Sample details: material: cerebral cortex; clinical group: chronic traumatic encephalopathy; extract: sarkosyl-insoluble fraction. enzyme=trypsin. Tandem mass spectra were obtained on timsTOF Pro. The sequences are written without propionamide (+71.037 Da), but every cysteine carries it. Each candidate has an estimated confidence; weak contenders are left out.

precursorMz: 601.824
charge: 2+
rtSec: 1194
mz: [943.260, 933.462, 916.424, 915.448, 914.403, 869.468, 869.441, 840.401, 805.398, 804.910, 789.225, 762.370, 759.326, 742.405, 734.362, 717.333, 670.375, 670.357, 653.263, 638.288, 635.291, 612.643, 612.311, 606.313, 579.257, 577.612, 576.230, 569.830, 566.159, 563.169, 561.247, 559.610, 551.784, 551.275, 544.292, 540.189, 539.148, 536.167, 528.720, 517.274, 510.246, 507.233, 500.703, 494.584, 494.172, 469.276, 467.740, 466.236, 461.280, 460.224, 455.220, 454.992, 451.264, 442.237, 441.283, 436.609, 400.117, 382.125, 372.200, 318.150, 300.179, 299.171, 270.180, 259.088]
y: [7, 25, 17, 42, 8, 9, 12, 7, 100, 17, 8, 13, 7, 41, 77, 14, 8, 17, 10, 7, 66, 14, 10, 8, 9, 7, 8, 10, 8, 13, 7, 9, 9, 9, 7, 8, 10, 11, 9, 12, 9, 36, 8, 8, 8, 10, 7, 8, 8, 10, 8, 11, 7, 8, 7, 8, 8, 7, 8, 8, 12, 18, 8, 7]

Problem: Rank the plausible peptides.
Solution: VAVQAVQAM(+15.99)NR [very strong]

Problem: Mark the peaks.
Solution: y4 at 507.23; y5 at 635.29; y5^2 at 318.15; y6 at 734.36; y7 at 805.40; y8 at 933.46; b3 at 270.18; b5 at 469.28; y3-CH4SO at 372.20; y6-CH4SO at 670.36; y6-NH3 at 717.33; y8-NH3 at 916.42; b5-H2O at 451.26; a5 at 441.28; int(AVQ) at 299.17

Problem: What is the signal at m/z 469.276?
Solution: The ion b5 gives the peak at m/z 469.276; it corresponds to the first 5 residues (VAVQA), charge 1+.